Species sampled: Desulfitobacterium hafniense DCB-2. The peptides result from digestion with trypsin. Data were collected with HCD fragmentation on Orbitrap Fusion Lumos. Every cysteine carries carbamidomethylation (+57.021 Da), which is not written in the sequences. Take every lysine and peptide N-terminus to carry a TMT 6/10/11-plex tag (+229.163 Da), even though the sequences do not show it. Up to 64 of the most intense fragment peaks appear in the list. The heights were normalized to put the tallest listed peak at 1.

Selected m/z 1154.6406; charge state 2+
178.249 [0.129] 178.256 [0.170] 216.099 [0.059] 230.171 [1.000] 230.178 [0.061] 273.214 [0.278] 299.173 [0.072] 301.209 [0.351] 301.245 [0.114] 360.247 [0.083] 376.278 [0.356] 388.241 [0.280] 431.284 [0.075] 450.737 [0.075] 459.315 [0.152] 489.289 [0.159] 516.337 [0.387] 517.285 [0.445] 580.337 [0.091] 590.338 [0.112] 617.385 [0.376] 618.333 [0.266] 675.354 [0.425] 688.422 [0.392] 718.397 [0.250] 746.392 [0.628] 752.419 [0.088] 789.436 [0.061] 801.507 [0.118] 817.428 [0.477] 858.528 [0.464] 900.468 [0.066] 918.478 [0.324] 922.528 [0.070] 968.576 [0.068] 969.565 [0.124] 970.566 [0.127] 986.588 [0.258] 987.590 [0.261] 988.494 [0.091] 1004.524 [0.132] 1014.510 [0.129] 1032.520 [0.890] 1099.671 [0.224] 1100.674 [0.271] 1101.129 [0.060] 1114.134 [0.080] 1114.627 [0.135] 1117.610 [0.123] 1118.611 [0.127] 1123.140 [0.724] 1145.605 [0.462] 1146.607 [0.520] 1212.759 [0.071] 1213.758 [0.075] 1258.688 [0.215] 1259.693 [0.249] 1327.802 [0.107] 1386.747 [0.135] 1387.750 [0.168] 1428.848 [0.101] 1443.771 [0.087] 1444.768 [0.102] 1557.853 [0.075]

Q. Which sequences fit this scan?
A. ASETGAATNIIQGLATGM[Oxidation]K - confident, 99%

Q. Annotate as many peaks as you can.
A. [(216.099, "TN internal"), (230.171, "cleaved tag"), (273.214, "a(1)"), (299.173, "IQG internal"), (301.209, "b(1)"), (360.247, "a(2)"), (376.278, "y(1)"), (388.241, "b(2)"), (459.315, "y(2)-CH4SO"), (489.289, "a(3)"), (516.337, "y(3)-CH4SO"), (517.285, "b(3)"), (580.337, "y(3)"), (590.338, "a(4)"), (617.385, "y(4)-CH4SO"), (618.333, "b(4)"), (675.354, "b(5)"), (688.422, "y(5)-CH4SO"), (718.397, "a(6)"), (746.392, "b(6)"), (752.419, "y(5)"), (789.436, "a(7)"), (801.507, "y(6)-CH4SO"), (817.428, "b(7)"), (858.528, "y(7)-CH4SO"), (900.468, "b(8)-H2O"), (918.478, "b(8)"), (922.528, "y(7)"), (986.588, "y(8)-CH4SO"), (987.590, "y(8)-CH4SO 13C"), (1004.524, "a(9)"), (1014.510, "b(9)-H2O"), (1032.520, "b(9)"), (1099.671, "y(9)-CH4SO"), (1100.674, "y(9)-CH4SO 13C"), (1117.610, "a(10)"), (1118.611, "a(10) 13C"), (1145.605, "b(10)"), (1146.607, "b(10) 13C"), (1212.759, "y(10)-CH4SO"), (1213.758, "y(10)-CH4SO 13C"), (1258.688, "b(11)"), (1259.693, "b(11) 13C"), (1386.747, "b(12)"), (1387.750, "b(12) 13C"), (1443.771, "b(13)"), (1444.768, "b(13) 13C")]

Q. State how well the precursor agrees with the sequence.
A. We calculate m/z 1154.6328, so the error is +6.8 ppm.

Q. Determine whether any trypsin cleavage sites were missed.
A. The peptide contains none.